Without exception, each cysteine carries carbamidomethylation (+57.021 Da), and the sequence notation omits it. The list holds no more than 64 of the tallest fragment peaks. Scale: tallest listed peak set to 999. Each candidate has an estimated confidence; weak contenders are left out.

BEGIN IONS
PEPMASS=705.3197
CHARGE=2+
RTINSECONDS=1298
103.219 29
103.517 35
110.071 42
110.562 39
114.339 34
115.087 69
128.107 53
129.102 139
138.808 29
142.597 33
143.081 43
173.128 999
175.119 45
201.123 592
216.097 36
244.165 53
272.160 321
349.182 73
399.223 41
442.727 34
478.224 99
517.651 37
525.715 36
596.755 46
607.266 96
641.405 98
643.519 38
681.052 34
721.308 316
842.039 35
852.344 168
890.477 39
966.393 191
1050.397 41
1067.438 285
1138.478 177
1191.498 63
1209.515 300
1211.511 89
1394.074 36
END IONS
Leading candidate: TVAATNMNEESSR (confidence 99%)
Mods: none
Formula: C54H92N18O24S
Calculated monoisotopic mass: 1408.6253 Da
Precursor mass error: -0.3 ppm
Bonds covered: 10 of 12
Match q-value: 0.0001
Neutral mass: 1408.625 Da
Peak annotations:
175.12 y_1
349.18 y_3
478.22 y_4
607.27 y_5
721.31 y_6
852.34 y_7
966.39 y_8
1067.44 y_9
1138.48 y_10
1209.52 y_11
201.12 b_2
272.16 b_3
525.72 y_9-NH3^2
1191.50 y_11-H2O
173.13 a_2
244.17 a_3
115.09 int AA-CO
143.08 int AA
216.10 int TN

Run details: Sample source (organism): Sparus aurata. The sample: material: liver; trial: overcrowding; time: 54 days. Proteins were subjected to digestion with trypsin. The measurements were made on Q Exactive.